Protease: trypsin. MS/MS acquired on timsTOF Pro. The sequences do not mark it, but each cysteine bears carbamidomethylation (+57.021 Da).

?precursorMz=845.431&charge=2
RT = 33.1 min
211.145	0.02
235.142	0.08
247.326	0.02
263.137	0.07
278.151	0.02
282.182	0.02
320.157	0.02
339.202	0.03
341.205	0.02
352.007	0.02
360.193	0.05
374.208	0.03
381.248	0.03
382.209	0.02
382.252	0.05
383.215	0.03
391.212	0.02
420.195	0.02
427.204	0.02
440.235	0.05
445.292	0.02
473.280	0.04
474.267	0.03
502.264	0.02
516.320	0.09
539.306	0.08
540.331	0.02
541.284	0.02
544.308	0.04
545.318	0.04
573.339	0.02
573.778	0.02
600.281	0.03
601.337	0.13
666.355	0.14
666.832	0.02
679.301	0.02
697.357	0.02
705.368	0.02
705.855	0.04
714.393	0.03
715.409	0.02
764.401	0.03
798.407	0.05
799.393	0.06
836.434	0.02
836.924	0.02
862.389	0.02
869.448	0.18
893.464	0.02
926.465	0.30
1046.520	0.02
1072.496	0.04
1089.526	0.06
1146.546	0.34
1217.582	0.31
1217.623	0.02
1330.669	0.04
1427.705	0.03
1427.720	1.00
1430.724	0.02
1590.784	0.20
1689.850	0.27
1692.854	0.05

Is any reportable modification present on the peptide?
The answer is no.

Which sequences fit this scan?
#1 VYPIAGYGAMQVGAHR (prob. 99%)

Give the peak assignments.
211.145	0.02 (internal PI)
235.142	0.08 (a2)
247.326	0.02 (?)
263.137	0.07 (b2)
278.151	0.02 (?)
282.182	0.02 (internal PIA)
320.157	0.02 (?)
339.202	0.03 (internal PIAG)
341.205	0.02 (?)
352.007	0.02 (?)
360.193	0.05 (b3)
374.208	0.03 (internal YPI)
381.248	0.03 (?)
382.209	0.02 (?)
382.252	0.05 (?)
383.215	0.03 (y3)
391.212	0.02 (?)
420.195	0.02 (?)
427.204	0.02 (?)
440.235	0.05 (y4)
445.292	0.02 (?)
473.280	0.04 (b4)
474.267	0.03 (?)
502.264	0.02 (internal PIAGY)
516.320	0.09 (a5)
539.306	0.08 (y5)
540.331	0.02 (?)
541.284	0.02 (?)
544.308	0.04 (b5)
545.318	0.04 (?)
573.339	0.02 (a6)
573.778	0.02 (y11++)
600.281	0.03 (?)
601.337	0.13 (b6)
666.355	0.14 (?)
666.832	0.02 (?)
679.301	0.02 (?)
697.357	0.02 (?)
705.368	0.02 (?)
705.855	0.04 (y14-NH3++)
714.393	0.03 (?)
715.409	0.02 (?)
764.401	0.03 (b7)
798.407	0.05 (y7)
799.393	0.06 (?)
836.434	0.02 (precursor-H2O++)
836.924	0.02 (precursor-NH3++)
862.389	0.02 (?)
869.448	0.18 (y8)
893.464	0.02 (?)
926.465	0.30 (y9)
1046.520	0.02 (?)
1072.496	0.04 (y10-NH3)
1089.526	0.06 (y10)
1146.546	0.34 (y11)
1217.582	0.31 (y12)
1217.623	0.02 (?)
1330.669	0.04 (y13)
1427.705	0.03 (?)
1427.720	1.00 (y14)
1430.724	0.02 (?)
1590.784	0.20 (y15)
1689.850	0.27 (precursor)
1692.854	0.05 (?)

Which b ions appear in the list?
b2, b3, b4, b5, b6 and b7.

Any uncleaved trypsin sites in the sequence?
None.